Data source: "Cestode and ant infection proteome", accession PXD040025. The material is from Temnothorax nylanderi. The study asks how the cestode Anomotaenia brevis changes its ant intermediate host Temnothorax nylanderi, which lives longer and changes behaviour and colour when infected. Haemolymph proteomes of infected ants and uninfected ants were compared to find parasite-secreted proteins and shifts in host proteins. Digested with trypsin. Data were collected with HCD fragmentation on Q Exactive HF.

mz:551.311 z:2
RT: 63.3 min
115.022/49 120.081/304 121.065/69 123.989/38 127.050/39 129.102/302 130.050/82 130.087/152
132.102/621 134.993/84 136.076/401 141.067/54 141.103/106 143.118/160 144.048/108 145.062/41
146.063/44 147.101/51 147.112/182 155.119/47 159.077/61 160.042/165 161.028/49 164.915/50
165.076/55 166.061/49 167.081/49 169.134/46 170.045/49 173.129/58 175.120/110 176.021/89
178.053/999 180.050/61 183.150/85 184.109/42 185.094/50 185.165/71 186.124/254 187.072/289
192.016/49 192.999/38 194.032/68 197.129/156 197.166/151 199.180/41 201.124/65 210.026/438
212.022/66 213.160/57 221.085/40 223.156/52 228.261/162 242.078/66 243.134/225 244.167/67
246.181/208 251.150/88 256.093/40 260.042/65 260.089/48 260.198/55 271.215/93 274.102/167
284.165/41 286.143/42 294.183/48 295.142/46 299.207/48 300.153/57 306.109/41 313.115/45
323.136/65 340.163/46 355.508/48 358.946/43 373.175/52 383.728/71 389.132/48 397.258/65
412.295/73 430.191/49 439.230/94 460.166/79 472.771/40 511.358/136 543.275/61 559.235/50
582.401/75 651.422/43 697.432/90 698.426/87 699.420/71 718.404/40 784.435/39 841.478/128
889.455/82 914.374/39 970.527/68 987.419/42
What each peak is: 132.102 -> y1; 186.124 -> b1; 299.207 -> b2; 412.295 -> b3; 511.358 -> b4; 582.401 -> b5; 697.432 -> b6; 841.478 -> b8; 970.527 -> b9; 243.134 -> y2-H2O; 300.153 -> y3-H2O; 383.728 -> b7-H2O^2+; 271.215 -> a2
Ranked matches:
1) (+57.02)-KIIVADSGEL	more likely than not, 80%
2) K(+57.02)IIVADSGEL	less likely, 5%
3) another sequence or form	less likely, 15%
Neutral mass: 1100.607 Da